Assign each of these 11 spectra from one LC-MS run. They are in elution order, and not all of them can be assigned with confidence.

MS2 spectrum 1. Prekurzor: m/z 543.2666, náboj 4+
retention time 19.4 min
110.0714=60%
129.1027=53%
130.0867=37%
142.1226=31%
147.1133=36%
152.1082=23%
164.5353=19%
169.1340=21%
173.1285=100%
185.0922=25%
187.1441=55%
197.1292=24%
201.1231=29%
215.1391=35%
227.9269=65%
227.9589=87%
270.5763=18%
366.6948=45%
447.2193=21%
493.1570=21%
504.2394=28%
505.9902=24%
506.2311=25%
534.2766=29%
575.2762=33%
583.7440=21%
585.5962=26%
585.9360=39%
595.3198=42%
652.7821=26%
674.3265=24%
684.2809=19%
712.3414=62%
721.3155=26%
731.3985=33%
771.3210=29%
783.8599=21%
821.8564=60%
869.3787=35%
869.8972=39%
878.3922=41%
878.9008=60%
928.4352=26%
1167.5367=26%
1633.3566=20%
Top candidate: LTTVLTTHHHW[Oxidation]DHAGGNEK
Est. probability: 0.65
Peak labels:
110.0714 imm H
129.1027 y1-H2O
130.0867 y1-NH3
147.1133 y1
173.1285 int(TV-CO)
187.1441 a2
197.1292 b2-H2O
201.1231 int(TV)
215.1391 b2
447.2193 y4
504.2394 y5
575.2762 y6
583.7440 y10²⁺
585.9360 y15³⁺
712.3414 y7
771.3210 y13²⁺
821.8564 y14²⁺
869.3787 y15-H2O²⁺
869.8972 y15-NH3²⁺
878.3922 y15²⁺
878.9008 y15²⁺ isotope

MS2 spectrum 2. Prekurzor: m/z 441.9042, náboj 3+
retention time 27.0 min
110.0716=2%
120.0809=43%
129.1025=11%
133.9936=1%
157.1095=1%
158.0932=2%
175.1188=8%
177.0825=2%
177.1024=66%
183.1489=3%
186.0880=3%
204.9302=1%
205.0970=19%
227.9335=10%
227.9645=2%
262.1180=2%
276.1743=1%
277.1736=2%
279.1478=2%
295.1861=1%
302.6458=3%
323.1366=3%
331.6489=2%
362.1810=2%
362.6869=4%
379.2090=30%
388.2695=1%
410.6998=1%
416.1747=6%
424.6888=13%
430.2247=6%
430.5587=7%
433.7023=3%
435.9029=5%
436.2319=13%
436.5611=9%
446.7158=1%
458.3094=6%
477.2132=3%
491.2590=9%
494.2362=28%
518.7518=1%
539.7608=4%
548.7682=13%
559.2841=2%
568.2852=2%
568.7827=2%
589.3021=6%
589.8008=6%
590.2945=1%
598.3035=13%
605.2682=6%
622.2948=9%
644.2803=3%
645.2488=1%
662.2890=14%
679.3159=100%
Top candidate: KVDKEVEAVLR + a calcium ion in place of two protons (+37.947 Da) (site open)
Est. probability: 0.90
Peak labels:
157.1095 y1-H2O
158.0932 y1-NH3
175.1188 y1
362.6869 y6²⁺
424.6888 b7-H2O²⁺
433.7023 b7²⁺
435.9029 precursor-H2O³⁺
436.2319 precursor-NH3³⁺
458.3094 y4
491.2590 y8²⁺
518.7518 b9²⁺
539.7608 y9-H2O²⁺
548.7682 y9²⁺
589.3021 y10-H2O²⁺
589.8008 y10-H2O²⁺ isotope
598.3035 y10²⁺

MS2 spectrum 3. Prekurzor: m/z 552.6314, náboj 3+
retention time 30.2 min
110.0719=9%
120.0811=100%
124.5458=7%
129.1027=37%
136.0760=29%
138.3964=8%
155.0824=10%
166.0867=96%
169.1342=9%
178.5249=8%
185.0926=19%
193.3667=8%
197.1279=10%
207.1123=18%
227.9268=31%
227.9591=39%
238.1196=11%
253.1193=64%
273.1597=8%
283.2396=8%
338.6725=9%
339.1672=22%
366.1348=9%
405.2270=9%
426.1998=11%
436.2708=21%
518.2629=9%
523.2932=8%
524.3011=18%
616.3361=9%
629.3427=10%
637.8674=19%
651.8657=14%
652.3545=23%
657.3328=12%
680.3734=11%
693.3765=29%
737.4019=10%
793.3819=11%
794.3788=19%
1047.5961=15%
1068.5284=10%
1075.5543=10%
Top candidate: KVAHSEKPGLPSATSF
Est. probability: 0.90
Intensity explained: 50%; Cleavages seen: 7 of 15; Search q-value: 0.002; Specificity: one end was not made by the enzyme
Peak labels:
110.0719 imm H
120.0811 imm F
155.0824 int(PG)
166.0867 y1
185.0926 int(PS)
253.1193 y2
436.2708 b4
523.2932 b5
524.3011 b10²⁺
616.3361 b12²⁺
651.8657 b13²⁺
693.3765 b14-H2O²⁺
737.4019 b15-NH3²⁺
1047.5961 b10

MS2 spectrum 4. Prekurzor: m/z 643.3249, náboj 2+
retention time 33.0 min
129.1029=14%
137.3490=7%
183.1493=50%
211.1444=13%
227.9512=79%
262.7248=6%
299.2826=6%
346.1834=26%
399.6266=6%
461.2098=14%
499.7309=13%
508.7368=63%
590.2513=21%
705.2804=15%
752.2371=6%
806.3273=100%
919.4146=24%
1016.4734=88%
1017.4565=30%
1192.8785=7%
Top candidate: VGIPITDEN[Deamidated]GNR
Est. probability: 0.98
Intensity explained: 75%; Cleavages seen: 7 of 11; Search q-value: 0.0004
Peak labels:
129.1029 a2
183.1493 int(IP-CO)
211.1444 int(IP)
346.1834 y3
461.2098 y4
499.7309 y9-H2O²⁺
508.7368 y9²⁺
590.2513 y5
705.2804 y6
806.3273 y7
919.4146 y8
1016.4734 y9

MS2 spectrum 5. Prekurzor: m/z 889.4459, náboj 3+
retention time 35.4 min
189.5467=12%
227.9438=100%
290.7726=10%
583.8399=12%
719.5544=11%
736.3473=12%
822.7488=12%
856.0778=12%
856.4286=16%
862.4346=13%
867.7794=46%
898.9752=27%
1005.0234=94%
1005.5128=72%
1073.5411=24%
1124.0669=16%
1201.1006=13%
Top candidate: VTM[Oxidation]ATHPDGFRLEGPLATTHSTGPR isolated at M+1
Est. probability: 0.90
Intensity explained: 47%; Cleavages seen: 6 of 24; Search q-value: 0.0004
Peak labels:
736.3473 b13²⁺
856.4286 y8
867.7794 precursor-CH4SO³⁺
898.9752 y17²⁺
1005.0234 y19²⁺
1073.5411 y20²⁺
1124.0669 y21²⁺

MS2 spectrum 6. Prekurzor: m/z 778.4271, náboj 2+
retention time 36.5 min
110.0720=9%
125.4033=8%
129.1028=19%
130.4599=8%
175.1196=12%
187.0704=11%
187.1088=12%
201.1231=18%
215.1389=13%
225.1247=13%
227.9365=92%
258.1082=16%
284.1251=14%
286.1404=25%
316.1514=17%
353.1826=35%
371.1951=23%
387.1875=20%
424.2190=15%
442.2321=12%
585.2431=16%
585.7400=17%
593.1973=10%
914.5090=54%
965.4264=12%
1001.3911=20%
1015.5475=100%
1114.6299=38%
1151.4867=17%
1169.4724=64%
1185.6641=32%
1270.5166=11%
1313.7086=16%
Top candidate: EIQAVTGN[Deamidated]QQVLVR
Est. probability: 0.30
Runners-up: EIQAVTGNQQ[Deamidated]VLVR (0.25); EIQAVTGNQ[Deamidated]QVLVR (0.25)
The peaks do not settle the modification site.
Peak labels (first sequence):
175.1196 y1
201.1231 int(VT)
215.1389 a2
225.1247 b2-H2O
353.1826 b3-H2O
371.1951 b3
424.2190 b4-H2O
442.2321 b4
914.5090 y8
1015.5475 y9
1114.6299 y10
1185.6641 y11
1313.7086 y12

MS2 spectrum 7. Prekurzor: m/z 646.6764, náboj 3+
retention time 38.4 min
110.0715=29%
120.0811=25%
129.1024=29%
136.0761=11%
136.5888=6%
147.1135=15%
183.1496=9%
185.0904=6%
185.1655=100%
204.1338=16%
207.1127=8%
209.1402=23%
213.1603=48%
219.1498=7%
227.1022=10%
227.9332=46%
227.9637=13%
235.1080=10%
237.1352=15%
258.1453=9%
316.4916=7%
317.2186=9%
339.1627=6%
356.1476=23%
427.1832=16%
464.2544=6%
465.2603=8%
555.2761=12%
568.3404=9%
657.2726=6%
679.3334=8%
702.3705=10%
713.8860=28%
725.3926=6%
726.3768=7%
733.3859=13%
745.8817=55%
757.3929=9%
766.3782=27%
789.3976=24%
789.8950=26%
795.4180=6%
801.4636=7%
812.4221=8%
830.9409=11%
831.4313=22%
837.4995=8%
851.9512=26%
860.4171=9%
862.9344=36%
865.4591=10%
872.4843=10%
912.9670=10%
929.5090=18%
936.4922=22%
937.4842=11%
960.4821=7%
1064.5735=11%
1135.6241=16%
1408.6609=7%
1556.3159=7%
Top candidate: IVFSPEEAKAVSSQM[Oxidation]IGK isolated at M+1
Est. probability: 0.99
Intensity explained: 59%; Cleavages seen: 12 of 17; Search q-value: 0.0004
Peak labels:
120.0811 imm F
129.1024 y1-H2O
147.1135 y1
185.1655 a2
204.1338 y2
207.1127 int(FS-CO)
213.1603 b2
227.1022 int(PE)
235.1080 int(FS)
258.1453 int(AVS)
317.2186 y3
356.1476 int(PEE)
427.1832 int(PEEA)
464.2544 y4
555.2761 int(PEEAK)
713.8860 y14-CH4SO²⁺
745.8817 y14²⁺
766.3782 y7
789.3976 y15²⁺
789.8950 y15²⁺ isotope
862.9344 y16²⁺
865.4591 y8
872.4843 y9-CH4SO
936.4922 y9
1064.5735 y10
1135.6241 y11

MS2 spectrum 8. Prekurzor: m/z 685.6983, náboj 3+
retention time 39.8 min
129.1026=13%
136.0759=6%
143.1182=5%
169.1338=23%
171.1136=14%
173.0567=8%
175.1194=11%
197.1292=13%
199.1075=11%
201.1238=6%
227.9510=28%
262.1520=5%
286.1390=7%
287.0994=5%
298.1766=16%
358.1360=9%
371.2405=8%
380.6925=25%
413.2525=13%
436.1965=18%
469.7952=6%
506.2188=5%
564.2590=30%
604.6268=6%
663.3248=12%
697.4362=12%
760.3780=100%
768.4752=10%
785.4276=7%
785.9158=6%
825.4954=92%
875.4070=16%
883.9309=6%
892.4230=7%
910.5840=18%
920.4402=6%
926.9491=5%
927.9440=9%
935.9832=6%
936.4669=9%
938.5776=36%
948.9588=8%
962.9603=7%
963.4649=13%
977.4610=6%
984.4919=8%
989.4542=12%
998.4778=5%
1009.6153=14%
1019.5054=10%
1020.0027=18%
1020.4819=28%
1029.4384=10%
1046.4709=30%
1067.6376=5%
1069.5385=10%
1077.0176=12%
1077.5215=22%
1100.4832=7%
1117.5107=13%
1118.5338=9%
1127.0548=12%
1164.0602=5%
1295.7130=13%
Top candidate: AGIRVTVAGLAGNDPVQC[Propionamide]SR
Est. probability: 0.90
Intensity explained: 62%; Cleavages seen: 13 of 19; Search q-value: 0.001
Peak labels:
143.1182 int(GI-CO)
169.1338 int(PV-CO)
171.1136 int(GI)
175.1194 y1
197.1292 int(PV)
201.1238 int(VT)
262.1520 y2
287.0994 int(GND)
358.1360 int(AGND)
380.6925 y6²⁺
413.2525 b9²⁺
436.1965 y3
469.7952 b10²⁺
564.2590 y4
663.3248 y5
697.4362 b7
760.3780 y6
768.4752 b8
825.4954 b9
875.4070 y7
910.5840 a10
938.5776 b10
989.4542 y8
1009.6153 b11
1029.4384 y9-NH3
1046.4709 y9
1100.4832 y10-NH3
1117.5107 y10
1295.7130 b14

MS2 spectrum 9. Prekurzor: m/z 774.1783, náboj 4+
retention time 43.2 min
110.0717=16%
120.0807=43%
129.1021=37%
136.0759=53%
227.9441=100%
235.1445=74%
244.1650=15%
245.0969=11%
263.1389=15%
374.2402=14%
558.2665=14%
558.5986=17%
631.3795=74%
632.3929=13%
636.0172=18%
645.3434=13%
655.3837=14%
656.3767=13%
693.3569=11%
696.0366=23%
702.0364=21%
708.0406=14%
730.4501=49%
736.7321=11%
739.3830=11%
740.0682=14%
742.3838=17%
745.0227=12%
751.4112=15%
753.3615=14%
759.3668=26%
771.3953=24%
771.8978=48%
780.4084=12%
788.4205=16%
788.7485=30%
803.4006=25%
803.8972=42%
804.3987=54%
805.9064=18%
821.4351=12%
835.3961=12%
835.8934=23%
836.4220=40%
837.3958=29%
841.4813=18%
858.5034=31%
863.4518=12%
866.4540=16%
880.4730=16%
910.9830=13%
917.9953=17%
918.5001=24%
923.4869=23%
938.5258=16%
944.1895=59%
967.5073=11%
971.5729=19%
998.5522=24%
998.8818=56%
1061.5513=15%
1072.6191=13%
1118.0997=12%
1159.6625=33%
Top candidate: VYGGDDRIGALTHKVTHLSTLQVGSLNIK isolated at M+1
Est. probability: 0.90
Intensity explained: 47%; Cleavages seen: 12 of 28; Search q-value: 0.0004
Peak labels:
110.0717 imm H
129.1021 y1-H2O
136.0759 imm Y
235.1445 a2
244.1650 y4²⁺
263.1389 b2
374.2402 y3
631.3795 y6
645.3434 b18³⁺
708.0406 b20³⁺
730.4501 y7
742.3838 b14²⁺
788.4205 b22³⁺
788.7485 b22³⁺ isotope
821.4351 b23³⁺
841.4813 y8-NH3
858.5034 y8
910.9830 b17²⁺
944.1895 y27³⁺
967.5073 b18²⁺
971.5729 y9
998.5522 y28³⁺
998.8818 y28³⁺ isotope
1061.5513 b20²⁺
1072.6191 y10
1118.0997 b21²⁺
1159.6625 y11

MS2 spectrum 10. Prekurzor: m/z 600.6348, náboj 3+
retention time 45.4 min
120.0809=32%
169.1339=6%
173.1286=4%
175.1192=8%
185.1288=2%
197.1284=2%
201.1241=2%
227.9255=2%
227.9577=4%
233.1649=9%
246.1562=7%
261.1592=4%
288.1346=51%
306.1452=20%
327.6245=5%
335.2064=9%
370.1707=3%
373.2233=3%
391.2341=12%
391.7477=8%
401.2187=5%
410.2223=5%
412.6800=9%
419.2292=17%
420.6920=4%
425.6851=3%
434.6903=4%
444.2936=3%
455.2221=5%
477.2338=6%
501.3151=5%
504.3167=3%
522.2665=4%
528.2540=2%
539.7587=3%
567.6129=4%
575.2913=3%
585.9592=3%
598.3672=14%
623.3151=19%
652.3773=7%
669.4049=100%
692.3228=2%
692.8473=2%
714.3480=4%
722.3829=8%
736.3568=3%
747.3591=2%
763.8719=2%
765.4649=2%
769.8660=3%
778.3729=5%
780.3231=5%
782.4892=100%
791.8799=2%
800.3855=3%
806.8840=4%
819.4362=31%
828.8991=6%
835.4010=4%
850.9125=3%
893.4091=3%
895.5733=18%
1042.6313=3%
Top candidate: VTQSAEITIPVTFEAR with a calcium ion in place of two protons (+37.947 Da) (unlocalised)
Est. probability: 0.90
Peak labels:
120.0809 imm F
173.1286 a2
175.1192 y1
201.1241 b2
246.1562 y2
401.2187 y7-H2O²⁺
410.2223 y7²⁺
477.2338 int(VTFE)
522.2665 y4
567.6129 y15³⁺
623.3151 y5
692.8473 y12²⁺
722.3829 y6
736.3568 y13²⁺
791.8799 y14-NH3²⁺
800.3855 y14²⁺
819.4362 y7
850.9125 y15²⁺

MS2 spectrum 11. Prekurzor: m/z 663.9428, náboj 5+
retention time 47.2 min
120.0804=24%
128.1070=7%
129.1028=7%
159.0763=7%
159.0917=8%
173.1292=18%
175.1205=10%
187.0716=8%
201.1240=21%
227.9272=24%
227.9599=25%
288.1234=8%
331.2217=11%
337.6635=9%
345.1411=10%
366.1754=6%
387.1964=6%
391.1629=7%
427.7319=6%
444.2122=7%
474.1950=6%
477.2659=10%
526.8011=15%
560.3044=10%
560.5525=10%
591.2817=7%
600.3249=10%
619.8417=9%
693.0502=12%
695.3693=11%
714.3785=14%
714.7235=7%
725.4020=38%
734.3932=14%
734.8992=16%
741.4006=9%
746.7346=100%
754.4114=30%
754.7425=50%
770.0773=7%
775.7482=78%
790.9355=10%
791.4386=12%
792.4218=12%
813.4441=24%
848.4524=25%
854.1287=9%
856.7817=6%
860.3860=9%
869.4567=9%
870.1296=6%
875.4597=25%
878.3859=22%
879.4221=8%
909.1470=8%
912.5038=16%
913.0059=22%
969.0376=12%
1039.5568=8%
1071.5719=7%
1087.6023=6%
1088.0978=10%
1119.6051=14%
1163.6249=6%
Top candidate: VTN[Deamidated]GAFTGEISPGM[Oxidation]IKDLGATWVVLGHSERR
Est. probability: 0.70
Runners-up: VTN[Deamidated]GAFTGEISP[Oxidation]GMIKDLGATWVVLGHSERR (0.25)
The peaks do not settle the modification site.
Peak labels (first sequence):
120.0804 imm F
159.0763 int(TG)
159.0917 imm W
173.1292 a2
175.1205 y1
187.0716 int(GE)
201.1240 b2
331.2217 y2
345.1411 int(TN[Deamidated]GA)
391.1629 int(N[Deamidated]GAF)
427.7319 y7²⁺
444.2122 b5
477.2659 y8²⁺
526.8011 y9²⁺
591.2817 b6
619.8417 y10²⁺
695.3693 y18³⁺
714.3785 y19³⁺
725.4020 y13-H2O²⁺
734.3932 y13²⁺
734.8992 y13²⁺ isotope
746.7346 y20³⁺
775.7482 y21³⁺
790.9355 y14²⁺
791.4386 y14²⁺ isotope
813.4441 y22³⁺
848.4524 y15²⁺
860.3860 b9-H2O
875.4597 y24³⁺
878.3859 b9
909.1470 y25³⁺
912.5038 y16²⁺
913.0059 y16²⁺ isotope
969.0376 y17²⁺
1087.6023 y20-CH4SO²⁺
1088.0978 y20-CH4SO²⁺ isotope
1119.6051 y20²⁺

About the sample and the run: Species listed for the study: Mus musculus and Heterocephalus glaber. The sample: extract: in-gel tryptic digest. Protease: trypsin. Instrument used: Orbitrap Exploris 480. Fragmentation used: HCD.